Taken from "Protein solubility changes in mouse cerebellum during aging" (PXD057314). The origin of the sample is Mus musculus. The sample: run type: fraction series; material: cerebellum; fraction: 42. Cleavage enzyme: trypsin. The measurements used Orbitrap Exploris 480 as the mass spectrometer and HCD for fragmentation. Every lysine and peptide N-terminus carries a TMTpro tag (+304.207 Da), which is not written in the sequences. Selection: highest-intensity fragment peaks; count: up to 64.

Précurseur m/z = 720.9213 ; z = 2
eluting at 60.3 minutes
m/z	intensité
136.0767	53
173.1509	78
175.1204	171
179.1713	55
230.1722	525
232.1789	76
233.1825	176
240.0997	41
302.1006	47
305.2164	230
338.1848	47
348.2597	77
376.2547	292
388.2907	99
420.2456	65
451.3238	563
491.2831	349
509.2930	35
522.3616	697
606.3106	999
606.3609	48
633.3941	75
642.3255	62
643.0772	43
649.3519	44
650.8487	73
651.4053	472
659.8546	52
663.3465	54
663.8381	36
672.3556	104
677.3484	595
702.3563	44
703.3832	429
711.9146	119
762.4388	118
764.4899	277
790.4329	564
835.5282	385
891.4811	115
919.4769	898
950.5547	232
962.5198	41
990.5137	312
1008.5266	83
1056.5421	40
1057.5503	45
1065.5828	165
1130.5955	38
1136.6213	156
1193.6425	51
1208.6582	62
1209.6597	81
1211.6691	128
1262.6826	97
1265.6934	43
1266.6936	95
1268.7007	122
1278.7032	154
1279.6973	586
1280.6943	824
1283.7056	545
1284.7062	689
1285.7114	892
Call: ADDALEAK
Est. probability: 0.99
Modified residues: only the fixed ones
Calculated monoisotopic mass: 1439.8117 Da
Matched intensity: 52%
Cleavages seen: 7 of 7
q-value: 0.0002
Neutral mass: 1439.828 Da
Fragment assignments: DDA internal 302.1006; tag ion 305.2164; a(1) 348.2597; b(1) 376.2547; y(1) 451.3238; b(2) 491.2831; y(2) 522.3616; b(3) 606.3106; y(3)-H2O 633.3941; a(4) 649.3519; y(3) 651.4053; b(4) 677.3484; parent-H2O++ 711.9146; a(5) 762.4388; y(4) 764.4899; b(5) 790.4329; y(5) 835.5282; a(6) 891.4811; b(6) 919.4769; y(6) 950.5547; a(7) 962.5198; b(7) 990.5137; y(7) 1065.5828